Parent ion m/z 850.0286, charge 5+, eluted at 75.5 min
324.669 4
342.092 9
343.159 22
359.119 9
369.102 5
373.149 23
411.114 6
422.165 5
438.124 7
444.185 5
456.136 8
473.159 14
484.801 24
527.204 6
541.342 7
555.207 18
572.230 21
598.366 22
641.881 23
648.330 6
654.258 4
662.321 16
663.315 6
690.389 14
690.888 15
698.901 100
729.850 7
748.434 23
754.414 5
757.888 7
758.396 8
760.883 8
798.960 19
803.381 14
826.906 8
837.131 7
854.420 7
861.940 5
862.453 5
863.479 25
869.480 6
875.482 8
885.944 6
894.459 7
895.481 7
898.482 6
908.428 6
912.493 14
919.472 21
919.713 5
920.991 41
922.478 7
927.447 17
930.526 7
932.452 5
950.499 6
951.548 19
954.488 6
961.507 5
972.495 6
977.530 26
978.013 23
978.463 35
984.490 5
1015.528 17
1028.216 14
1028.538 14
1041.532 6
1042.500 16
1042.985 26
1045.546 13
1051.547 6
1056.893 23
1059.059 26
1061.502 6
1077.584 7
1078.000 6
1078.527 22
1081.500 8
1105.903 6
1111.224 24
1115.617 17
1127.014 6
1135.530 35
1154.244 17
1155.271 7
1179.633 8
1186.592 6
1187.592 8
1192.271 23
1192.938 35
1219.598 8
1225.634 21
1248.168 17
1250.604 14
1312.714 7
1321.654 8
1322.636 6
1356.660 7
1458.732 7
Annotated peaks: 698.901 -> y_12++ | 920.991 -> y_16++ | 1059.059 -> y_18++ | 977.530 -> y_17++ | 863.479 -> y_15++ | 1111.224 -> y_28+++ | 484.801 -> y_8++ | 748.434 -> y_13++ | 1056.893 -> y_27+++ | 1192.271 -> y_30+++ | 641.881 -> y_11++ | 598.366 -> y_10++ | 343.159 -> int(ENV) | 572.230 -> b_5 | 798.960 -> y_14++ | 555.207 -> b_5-NH3 | 1248.168 -> y_21++ | 1115.617 -> y_19++ | 1154.244 -> y_29+++ | 690.888 -> y_12-NH3++ isotope | 473.159 -> b_4 | 912.493 -> y_16-NH3++ | 690.389 -> y_12-NH3++ | 359.119 -> b_3 | 342.092 -> b_3-NH3 | 456.136 -> b_4-NH3 | 1179.633 -> y_20++ | 541.342 -> y_9++
Possible sequences:
1) DNENVVNEYSSELEKHQLYIDETVNSNIPTNLRVLR via the M+1 peak (90%)
PTMs: none
Elemental formula: C182H290N52O65
Backbone bonds with an ion: 21 of 35
Neutral mass: 4245.107 Da (M+1 peak)
Order not fixed by the main ion series: D1-E3, S10-K15, P29-R36

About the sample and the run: The sample originates from Homo sapiens. The sample: material: urine; method: MStern blot, Q Exactive, 75 min gradient, DDA. Peptides were produced with trypsin as the protease. Fragmentation used: HCD.